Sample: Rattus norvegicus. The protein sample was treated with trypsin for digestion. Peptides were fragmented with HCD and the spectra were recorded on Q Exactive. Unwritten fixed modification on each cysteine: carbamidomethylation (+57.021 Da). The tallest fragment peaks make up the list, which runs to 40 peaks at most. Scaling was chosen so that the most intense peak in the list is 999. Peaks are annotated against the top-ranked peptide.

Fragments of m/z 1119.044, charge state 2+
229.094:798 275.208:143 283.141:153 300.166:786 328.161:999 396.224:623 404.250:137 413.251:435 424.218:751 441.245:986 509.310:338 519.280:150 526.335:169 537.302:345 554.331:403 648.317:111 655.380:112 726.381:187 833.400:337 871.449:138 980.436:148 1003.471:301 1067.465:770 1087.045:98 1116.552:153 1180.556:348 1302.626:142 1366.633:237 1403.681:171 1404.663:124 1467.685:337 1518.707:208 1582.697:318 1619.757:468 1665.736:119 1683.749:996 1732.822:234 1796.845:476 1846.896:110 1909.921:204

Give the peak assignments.
  275.208 y2 +KK
  404.250 y3 +E
  519.280 y4 +D
  648.317 y5 +E
  833.400 y7 +GQ
  980.436 y8 +M(+15.99)
  1067.465 y9 +S
  1180.556 y10 +I
  1366.633 y11 +W
  1467.685 y12 +T
  1582.697 y13 +D
  1683.749 y14 +T
  1796.845 y15 +I
  1909.921 y16 +L
  229.094 b3 +GGN
  328.161 b4 +V
  441.245 b5 +L
  554.331 b6 +I
  655.380 b7 +T
  871.449 b9 +DT
  1404.663 b13
  1003.471 y9-CH4SO
  1116.552 y10-CH4SO
  1302.626 y11-CH4SO
  1403.681 y12-CH4SO
  1518.707 y13-CH4SO
  1619.757 y14-CH4SO
  1665.736 y14-H2O
  424.218 b5-NH3
  537.302 b6-NH3
  300.166 a4
  413.251 a5
  526.335 a6
  1087.045 precursor-CH4SO++

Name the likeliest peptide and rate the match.
1. GGNVLITDTWISM(+15.99)GQEDEKK: near certain, 99%

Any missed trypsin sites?
1, after K19.

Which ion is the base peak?
Ion b4 is the peak at m/z 328.161: the first 4 residues (GGNV), charge 1+.